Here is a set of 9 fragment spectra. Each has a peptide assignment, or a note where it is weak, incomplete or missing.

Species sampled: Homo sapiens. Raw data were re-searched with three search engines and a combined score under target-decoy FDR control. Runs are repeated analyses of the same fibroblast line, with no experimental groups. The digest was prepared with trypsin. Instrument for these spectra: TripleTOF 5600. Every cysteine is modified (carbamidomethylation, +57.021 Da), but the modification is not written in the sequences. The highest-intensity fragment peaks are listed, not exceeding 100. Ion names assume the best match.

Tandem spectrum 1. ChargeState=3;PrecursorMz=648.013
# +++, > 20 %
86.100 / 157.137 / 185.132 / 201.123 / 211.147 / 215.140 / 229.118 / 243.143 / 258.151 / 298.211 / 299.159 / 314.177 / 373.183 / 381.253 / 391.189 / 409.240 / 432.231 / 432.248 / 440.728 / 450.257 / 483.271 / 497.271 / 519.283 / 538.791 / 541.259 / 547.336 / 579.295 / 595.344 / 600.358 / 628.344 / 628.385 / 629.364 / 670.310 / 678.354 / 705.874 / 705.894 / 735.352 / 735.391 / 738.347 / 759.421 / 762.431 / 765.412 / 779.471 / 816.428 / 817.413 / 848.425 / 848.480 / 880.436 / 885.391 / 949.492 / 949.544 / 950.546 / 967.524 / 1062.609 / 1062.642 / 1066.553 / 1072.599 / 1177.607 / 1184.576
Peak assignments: y5 = 579.295; y6 = 678.354; y7 = 735.391; y9 = 949.492; y10 = 1062.609; y11 = 1177.607; b3 = 432.231; b5 = 628.344; b6 = 765.412; b7 = 880.436; b7++ = 440.728; b8++ = 497.271; b9-H2O++ = 538.791; a5 = 600.358; internal-FQP = 373.183
Interpretation: RFQPVHDLTIGVEFGAR, probability 99%

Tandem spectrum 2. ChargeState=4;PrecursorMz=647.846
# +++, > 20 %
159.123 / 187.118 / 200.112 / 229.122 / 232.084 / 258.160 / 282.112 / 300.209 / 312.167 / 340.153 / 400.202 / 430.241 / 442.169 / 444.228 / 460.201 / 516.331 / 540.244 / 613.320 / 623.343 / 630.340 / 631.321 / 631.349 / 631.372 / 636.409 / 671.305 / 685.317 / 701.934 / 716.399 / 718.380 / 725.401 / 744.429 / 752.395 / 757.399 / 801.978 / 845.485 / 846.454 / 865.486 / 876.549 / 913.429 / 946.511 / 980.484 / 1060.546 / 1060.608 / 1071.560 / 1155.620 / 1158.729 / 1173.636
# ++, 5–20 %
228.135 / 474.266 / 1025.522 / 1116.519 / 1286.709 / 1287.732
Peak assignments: y5 = 631.349; y6 = 744.429; y7 = 845.485; y8 = 946.511; y9 = 1060.546; y10 = 1173.636; y11 = 1286.709; b6 = 630.340; b10 = 1071.560; y5-H2O = 613.320; y10-H2O = 1155.620; b7-H2O = 725.401; internal-LLCG = 444.228
Interpretation: SVLLCGIEAQACILNTTLDLLDR, probability 90%

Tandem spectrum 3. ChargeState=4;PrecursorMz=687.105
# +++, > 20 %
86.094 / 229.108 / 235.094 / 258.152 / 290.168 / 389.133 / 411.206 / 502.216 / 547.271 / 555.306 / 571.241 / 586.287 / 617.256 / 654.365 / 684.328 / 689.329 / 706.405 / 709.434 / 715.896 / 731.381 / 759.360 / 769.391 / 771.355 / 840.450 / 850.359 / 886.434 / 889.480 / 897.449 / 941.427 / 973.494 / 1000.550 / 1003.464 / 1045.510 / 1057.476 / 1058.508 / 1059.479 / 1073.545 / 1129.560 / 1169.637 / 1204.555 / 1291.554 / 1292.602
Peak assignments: y6 = 654.365; y7 = 769.391; y9 = 897.449; y10 = 1057.476; y11 = 1204.555; y12 = 1291.554; b6-H2O = 684.328; internal-PMC = 389.133; internal-IPMC = 502.216; L/I immonium = 86.094
Interpretation: ISIPMCLSLGLVGLSFCGADVGGFFK, probability 60%; alternatively none of these, probability 40%

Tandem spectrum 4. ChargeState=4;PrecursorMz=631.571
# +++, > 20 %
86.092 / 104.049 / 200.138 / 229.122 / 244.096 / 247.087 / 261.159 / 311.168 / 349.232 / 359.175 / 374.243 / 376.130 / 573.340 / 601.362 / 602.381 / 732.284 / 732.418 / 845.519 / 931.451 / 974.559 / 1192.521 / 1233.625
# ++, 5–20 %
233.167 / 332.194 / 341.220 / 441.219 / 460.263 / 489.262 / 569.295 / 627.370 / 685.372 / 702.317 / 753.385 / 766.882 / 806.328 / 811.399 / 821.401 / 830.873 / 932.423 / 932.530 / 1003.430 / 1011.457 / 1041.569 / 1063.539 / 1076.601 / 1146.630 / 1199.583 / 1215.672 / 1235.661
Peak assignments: y3 = 374.243; y5 = 601.362; y6 = 732.418; y10 = 1146.630; b2 = 261.159; b3 = 332.194; b4 = 460.263; b5 = 573.340; b9 = 931.451; a2 = 233.167; internal-NIL = 341.220; internal-LMN = 359.175
Interpretation: LFAQLAGDDMEVSATELMNILNK, probability 90%

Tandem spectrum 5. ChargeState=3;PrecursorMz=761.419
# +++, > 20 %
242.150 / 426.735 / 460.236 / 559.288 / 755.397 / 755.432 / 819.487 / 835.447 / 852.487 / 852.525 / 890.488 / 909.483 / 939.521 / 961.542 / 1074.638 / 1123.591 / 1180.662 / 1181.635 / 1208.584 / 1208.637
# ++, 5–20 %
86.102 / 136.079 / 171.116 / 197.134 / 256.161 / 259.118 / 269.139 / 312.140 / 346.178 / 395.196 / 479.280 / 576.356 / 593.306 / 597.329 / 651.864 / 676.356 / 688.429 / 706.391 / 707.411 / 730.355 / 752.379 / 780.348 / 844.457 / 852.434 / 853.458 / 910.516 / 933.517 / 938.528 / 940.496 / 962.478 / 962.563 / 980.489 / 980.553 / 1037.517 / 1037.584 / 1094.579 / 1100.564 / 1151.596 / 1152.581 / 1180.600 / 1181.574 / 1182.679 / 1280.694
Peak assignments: y4 = 346.178; y7 = 559.288; y10++ = 426.735; y11 = 909.483; y14 = 1094.579; y15 = 1151.596; y16 = 1208.637; b3 = 256.161; b9 = 706.391; b10 = 819.487; b12 = 961.542; b13 = 1074.638; y10-NH3 = 835.447; internal-ALG = 242.150
Interpretation: GVVGPGPAAIAALGGGGAGPPVVGGGGGR, probability 90%

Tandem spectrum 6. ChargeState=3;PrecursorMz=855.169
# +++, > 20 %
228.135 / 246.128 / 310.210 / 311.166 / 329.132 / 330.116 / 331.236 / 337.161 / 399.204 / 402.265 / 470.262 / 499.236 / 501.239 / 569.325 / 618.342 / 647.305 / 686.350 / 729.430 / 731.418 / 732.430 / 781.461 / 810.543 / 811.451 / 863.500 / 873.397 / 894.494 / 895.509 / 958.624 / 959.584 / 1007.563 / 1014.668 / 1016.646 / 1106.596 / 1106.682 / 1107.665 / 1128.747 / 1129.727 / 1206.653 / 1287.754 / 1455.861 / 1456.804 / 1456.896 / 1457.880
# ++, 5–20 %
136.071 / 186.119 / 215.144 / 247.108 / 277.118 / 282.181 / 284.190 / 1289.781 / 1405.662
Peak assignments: y5++ = 310.210; y9 = 1107.665; y15++ = 895.509; b12 = 1456.804
Interpretation: NRKLFDLLDVLEFNQVIIFVK, probability 45%; alternatively VFPTLDHKPVTVDLAIGSEKRLK, probability 10%; alternatively none of these, probability 45%

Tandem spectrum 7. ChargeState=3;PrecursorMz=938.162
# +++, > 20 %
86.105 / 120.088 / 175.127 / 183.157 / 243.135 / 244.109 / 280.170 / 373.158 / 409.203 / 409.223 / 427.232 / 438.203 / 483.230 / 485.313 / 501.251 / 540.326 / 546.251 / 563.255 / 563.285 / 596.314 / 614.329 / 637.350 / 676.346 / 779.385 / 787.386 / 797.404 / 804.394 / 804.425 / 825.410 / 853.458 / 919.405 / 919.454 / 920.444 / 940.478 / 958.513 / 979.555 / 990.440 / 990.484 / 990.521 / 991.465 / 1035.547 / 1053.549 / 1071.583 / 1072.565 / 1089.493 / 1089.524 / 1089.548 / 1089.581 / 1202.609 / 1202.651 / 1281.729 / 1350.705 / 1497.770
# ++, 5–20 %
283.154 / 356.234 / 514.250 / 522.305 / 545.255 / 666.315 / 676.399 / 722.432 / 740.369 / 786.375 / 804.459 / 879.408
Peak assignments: y4 = 563.255; y5 = 676.346; y6 = 804.394; y8 = 990.484; y9 = 1089.524; y10 = 1202.609; b12 = 1071.583; b14 = 1281.729; b16 = 1497.770; y4-H2O = 545.255; y6-H2O = 786.375; y6-NH3 = 787.386; b7-H2O = 596.314; b9-H2O = 740.369; b10-H2O = 853.458; b11-H2O = 940.478; b12-H2O = 1053.549; b15-H2O = 1350.705
Interpretation: GEGTGVLGSLSLPLSELLVADQLCLDR, probability 90%

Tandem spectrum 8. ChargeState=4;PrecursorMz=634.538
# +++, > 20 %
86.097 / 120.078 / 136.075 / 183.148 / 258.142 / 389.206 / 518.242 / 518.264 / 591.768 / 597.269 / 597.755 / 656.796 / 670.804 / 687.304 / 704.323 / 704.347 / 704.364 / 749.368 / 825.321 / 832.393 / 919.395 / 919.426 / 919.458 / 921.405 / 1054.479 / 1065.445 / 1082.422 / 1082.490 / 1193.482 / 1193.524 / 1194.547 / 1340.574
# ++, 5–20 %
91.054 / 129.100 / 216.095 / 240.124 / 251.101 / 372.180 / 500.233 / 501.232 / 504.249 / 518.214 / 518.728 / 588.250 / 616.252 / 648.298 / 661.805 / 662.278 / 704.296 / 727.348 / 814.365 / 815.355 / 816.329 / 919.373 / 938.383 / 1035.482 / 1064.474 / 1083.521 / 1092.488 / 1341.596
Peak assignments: y4 = 518.264; y6 = 704.323; y7 = 832.393; y8 = 919.426; y9 = 1082.490; b7 = 749.368; b12 = 1193.524; b12++ = 597.269; b13++ = 670.804; b14++ = 727.348; y4-NH3 = 501.232; y6-NH3 = 687.304; y7-H2O = 814.365; y7-NH3 = 815.355; y9-H2O = 1064.474; y9-NH3 = 1065.445; b13-H2O++ = 661.805; L/I immonium = 86.097; Y immonium = 136.075
Interpretation: TGPIQDHTGDGNFIYSQADENQK, probability 90%

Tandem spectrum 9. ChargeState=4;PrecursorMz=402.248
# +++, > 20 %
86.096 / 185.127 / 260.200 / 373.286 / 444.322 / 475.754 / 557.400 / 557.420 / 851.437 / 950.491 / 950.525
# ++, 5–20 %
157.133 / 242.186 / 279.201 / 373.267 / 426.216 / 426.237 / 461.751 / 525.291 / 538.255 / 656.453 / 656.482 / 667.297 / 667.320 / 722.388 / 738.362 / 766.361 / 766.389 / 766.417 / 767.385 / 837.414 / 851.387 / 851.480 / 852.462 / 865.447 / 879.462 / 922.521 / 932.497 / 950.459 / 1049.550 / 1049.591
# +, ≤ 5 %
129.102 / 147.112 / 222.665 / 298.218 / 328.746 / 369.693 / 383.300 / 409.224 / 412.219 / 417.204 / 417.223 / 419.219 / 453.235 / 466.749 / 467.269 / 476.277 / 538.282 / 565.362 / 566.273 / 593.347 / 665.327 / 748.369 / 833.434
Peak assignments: y1 = 147.112; y2 = 260.200; y3 = 373.286; y4 = 444.322; y4++ = 222.665; y5 = 557.400; y5++ = 279.201; y6 = 656.482; y6++ = 328.746; b2 = 185.127; b6 = 593.347; b7 = 722.388; b8 = 851.437; b8++ = 426.216; b9 = 950.491; b9++ = 475.754; b10 = 1049.550; b10++ = 525.291; y1-H2O = 129.102; y2-H2O = 242.186; b8-H2O = 833.434; b8-H2O++ = 417.204; b9-H2O = 932.497; b9-H2O++ = 466.749; a2 = 157.133; internal-LTGH = 409.224; L/I immonium = 86.096
Interpretation: ALTGHLEEVVLALLK, probability 99%